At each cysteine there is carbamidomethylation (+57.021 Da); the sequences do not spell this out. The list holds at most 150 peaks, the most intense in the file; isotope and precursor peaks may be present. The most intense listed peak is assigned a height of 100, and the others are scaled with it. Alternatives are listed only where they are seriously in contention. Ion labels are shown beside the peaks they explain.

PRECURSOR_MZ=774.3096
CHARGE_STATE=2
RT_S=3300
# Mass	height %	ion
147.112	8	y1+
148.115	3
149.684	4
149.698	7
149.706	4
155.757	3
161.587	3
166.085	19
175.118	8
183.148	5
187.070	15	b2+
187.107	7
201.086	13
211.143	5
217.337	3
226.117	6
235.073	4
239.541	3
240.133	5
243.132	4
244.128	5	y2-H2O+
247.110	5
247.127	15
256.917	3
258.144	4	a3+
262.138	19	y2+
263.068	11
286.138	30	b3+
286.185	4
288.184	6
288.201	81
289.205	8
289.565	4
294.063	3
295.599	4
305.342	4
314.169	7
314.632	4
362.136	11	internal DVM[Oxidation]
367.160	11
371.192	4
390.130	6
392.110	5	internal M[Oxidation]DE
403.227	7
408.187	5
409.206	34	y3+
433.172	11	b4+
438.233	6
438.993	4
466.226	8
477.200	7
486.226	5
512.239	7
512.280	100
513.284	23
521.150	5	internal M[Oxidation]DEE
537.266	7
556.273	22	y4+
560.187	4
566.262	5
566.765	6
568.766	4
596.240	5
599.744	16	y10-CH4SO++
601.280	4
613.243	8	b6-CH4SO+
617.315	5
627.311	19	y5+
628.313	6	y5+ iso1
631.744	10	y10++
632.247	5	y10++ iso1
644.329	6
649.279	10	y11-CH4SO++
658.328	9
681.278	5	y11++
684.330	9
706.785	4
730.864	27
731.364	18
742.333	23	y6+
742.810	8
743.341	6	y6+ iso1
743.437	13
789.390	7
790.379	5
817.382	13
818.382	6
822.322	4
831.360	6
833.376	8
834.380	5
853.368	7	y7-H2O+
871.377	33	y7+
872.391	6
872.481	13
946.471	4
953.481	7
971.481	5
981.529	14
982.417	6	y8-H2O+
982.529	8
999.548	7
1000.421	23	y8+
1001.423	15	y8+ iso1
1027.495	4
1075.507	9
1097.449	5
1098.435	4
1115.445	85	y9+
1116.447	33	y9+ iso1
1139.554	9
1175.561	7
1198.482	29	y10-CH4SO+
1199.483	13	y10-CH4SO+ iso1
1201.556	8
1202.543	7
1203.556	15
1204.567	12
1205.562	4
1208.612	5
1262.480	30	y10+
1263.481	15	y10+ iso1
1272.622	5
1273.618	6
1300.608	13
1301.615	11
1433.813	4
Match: ADVM[Oxidation]DEEDAFFDK 99%
Elemental formula: C66H94N14O27S | Monoisotopic mass: 1546.6134 Da | Mass error: -5.6 ppm | Cleavages seen: 11 of 12 | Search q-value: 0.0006 | Specificity: one end was not made by the enzyme

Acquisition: Peptides were generated by digestion with trypsin. Setup: Orbitrap Fusion Lumos, HCD.